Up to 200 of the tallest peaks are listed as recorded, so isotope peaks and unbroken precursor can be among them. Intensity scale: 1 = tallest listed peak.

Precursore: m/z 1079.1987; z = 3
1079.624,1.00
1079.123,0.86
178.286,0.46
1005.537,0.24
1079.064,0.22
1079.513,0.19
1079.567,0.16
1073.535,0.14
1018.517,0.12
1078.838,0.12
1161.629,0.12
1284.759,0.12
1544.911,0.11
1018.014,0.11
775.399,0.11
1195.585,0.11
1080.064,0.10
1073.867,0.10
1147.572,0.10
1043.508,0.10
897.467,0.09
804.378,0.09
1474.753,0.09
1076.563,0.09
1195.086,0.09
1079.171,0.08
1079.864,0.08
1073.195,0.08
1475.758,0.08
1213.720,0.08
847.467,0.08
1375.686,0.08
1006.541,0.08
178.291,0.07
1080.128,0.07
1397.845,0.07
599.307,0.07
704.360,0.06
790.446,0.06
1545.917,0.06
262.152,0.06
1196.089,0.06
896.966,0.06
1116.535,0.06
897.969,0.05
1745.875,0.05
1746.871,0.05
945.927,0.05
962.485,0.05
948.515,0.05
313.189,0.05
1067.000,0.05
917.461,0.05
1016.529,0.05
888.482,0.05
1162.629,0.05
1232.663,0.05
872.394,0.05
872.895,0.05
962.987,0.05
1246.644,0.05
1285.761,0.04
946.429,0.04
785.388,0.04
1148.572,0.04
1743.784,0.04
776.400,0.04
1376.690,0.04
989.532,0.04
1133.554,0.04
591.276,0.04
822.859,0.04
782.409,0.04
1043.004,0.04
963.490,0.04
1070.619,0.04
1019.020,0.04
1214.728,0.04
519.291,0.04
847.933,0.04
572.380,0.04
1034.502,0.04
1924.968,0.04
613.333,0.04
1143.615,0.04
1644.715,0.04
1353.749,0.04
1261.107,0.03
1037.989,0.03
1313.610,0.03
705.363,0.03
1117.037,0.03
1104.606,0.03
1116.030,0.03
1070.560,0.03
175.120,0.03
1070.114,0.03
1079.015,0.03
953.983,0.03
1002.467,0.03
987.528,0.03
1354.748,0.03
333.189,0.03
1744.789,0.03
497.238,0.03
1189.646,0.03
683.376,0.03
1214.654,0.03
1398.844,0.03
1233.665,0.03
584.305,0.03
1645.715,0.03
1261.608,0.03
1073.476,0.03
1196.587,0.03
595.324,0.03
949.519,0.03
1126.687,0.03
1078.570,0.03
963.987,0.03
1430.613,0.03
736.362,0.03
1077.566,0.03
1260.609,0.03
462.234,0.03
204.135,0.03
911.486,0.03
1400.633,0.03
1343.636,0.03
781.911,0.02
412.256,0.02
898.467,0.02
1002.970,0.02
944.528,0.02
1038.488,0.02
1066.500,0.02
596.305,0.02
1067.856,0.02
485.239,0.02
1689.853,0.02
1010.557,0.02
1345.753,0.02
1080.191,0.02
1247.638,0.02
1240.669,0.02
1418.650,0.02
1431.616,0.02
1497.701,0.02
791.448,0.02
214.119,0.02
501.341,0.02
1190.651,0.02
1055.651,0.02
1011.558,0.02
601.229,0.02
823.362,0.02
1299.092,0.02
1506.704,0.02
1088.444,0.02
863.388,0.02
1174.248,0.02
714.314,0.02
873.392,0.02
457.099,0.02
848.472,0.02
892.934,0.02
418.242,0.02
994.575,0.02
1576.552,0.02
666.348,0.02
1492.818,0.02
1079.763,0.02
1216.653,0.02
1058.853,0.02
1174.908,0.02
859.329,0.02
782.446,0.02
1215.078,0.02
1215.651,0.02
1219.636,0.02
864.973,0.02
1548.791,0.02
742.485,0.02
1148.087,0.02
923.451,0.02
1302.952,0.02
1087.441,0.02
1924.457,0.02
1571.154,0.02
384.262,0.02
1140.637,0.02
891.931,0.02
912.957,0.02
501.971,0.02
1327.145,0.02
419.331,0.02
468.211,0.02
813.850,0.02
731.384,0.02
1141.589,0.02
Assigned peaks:
  175.120 y(1) +R
  262.152 y(2) +S
  418.242 y(4) +GV
  519.291 y(5) +T
  790.446 y(8) +GTL
  847.467 y(9) +G
  948.515 y(10) +T
  1005.537 y(11) +G
  1104.606 y(12) +V
  1161.629 y(13) +G
  1232.663 y(14) +A
  1345.753 y(15) +I
  1492.818 y(16) +F
  1375.686 y(27)^2
  599.307 b(6)
  785.388 b(7) +W
  1430.613 b(13)
  1644.715 b(15) +VD
  1743.784 b(16) +V
  987.528 y(11)-H2O
  1143.615 y(13)-H2O
  1214.654 y(14)-H2O
  468.211 b(5)-H2O
  1073.195 precursor-H2O^3
  214.119 GVG internal
  791.448 y(8) M+1
  848.472 y(9) M+1
  949.519 y(10) M+1
  1006.541 y(11) M+1
  1073.535 precursor-H2O^3 M+1
  1073.867 precursor-H2O^3 M+2
  1162.629 y(13) M+1
  1215.651 y(14)-H2O M+1
  1216.653 y(14)-H2O M+2
  1233.665 y(14) M+1
  1431.616 b(13) M+1
  1645.715 b(15) M+1
  1744.789 b(16) M+1
Interpretation: TTGPEIWEDTDGQVDVFIAGVGTGGTLTGVSR 0.99
PTMs: none; Elemental formula: C140H219N37O51; Mass error: +1.9 ppm; Bond coverage: 18 of 31; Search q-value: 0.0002; Source protein: Cysteine synthase A (cysK, P0ABK6); Position in protein: 156-187

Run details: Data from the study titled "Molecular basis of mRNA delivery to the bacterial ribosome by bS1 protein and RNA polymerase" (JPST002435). The sample was sourced from Escherichia coli. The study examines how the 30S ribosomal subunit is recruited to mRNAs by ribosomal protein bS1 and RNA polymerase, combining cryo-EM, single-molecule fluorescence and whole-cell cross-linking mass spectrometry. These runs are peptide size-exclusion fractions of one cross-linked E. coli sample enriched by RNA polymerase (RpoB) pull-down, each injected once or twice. Sample details: fraction: peptide SEC fraction 7. The proteins were cleaved with trypsin. Instrument: Orbitrap Fusion Lumos; fragmentation: HCD.